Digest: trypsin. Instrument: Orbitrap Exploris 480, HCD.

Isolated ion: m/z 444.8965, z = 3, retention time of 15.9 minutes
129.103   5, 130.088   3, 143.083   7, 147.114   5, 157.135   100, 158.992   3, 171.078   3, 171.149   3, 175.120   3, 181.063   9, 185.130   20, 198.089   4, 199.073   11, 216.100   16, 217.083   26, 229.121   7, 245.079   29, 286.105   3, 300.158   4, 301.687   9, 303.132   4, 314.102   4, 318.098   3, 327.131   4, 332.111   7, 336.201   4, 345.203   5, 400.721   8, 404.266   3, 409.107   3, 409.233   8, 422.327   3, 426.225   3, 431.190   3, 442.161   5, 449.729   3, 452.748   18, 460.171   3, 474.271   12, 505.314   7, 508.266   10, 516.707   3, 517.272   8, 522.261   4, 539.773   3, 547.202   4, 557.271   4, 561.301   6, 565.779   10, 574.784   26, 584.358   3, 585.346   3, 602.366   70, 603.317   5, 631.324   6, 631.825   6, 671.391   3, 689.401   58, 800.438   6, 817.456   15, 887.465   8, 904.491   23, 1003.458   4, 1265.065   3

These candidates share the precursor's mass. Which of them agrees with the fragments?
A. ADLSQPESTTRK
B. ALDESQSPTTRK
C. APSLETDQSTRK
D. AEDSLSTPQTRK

ALDESQSPTTRK, candidate B. b and y ions with a match: 6 for A, 16 for B, 3 for C and 5 for D.

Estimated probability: 0.99
Explained peaks: 147.114 -> y1, 404.266 -> y3, 505.314 -> y4, 602.366 -> y5, 301.687 -> y5++, 689.401 -> y6, 345.203 -> y6++, 817.456 -> y7, 409.233 -> y7++, 904.491 -> y8, 452.748 -> y8++, 517.272 -> y9++, 574.784 -> y10++, 631.324 -> y11++, 185.130 -> b2, 300.158 -> b3, 129.103 -> y1-H2O, 130.088 -> y1-NH3, 584.358 -> y5-H2O, 585.346 -> y5-NH3, 671.391 -> y6-H2O, 336.201 -> y6-H2O++, 800.438 -> y7-NH3, 400.721 -> y7-NH3++, 887.465 -> y8-NH3, 508.266 -> y9-H2O++, 565.779 -> y10-H2O++, 157.135 -> a2, 198.089 -> SQ-H2O internal, 199.073 -> ES-H2O internal, 216.100 -> SQ internal, 217.083 -> ES internal, 229.121 -> LD internal, 245.079 -> DE internal, 303.132 -> SQS internal, 314.102 -> DES-H2O internal, 332.111 -> DES internal, 460.171 -> DESQ internal, 631.825 -> y11++ 13C